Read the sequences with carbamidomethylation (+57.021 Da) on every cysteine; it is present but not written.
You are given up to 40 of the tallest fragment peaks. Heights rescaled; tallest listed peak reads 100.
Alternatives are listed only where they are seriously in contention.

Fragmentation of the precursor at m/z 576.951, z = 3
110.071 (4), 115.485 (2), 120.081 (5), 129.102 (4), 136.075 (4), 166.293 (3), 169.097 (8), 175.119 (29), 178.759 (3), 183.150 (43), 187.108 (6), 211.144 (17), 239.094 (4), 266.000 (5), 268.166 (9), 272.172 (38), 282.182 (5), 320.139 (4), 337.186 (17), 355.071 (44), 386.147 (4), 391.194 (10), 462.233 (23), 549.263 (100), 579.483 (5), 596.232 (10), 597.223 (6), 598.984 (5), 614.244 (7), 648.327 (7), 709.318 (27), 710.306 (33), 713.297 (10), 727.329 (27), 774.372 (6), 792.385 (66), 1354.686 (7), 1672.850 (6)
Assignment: ENN(+0.98)SPALPIGSVSATDR
Conf.: 50%
Next best: EN(+0.98)NSPALPIGSVSATDR, probability 50%
Protein: Protocadherin beta-7 (PCDHB7, Q9Y5E2) | Protein positions: 462-478 | Species: Homo sapiens | Precursor neutral mass: 1727.831 Da
Interpreted peaks (top candidate): y1 +R at 175.119; y3 +TD at 391.194; y4 +A at 462.233; y5 +S at 549.263; y6 +V at 648.327; y8 +GS at 792.385; b6 at 614.244; b7 +L at 727.329; y8-18 at 774.372; b6-18 at 596.232; b6-17 at 597.223; b7-18 at 709.318; b7-17 at 710.306; internal PA at 169.097; internal LP-28 at 183.150; internal SV at 187.108; internal LP at 211.144; internal PIG at 268.166; internal PAL at 282.182

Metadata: The analysed material came from Homo sapiens. The digest was prepared with trypsin. The data were collected using HCD fragmentation.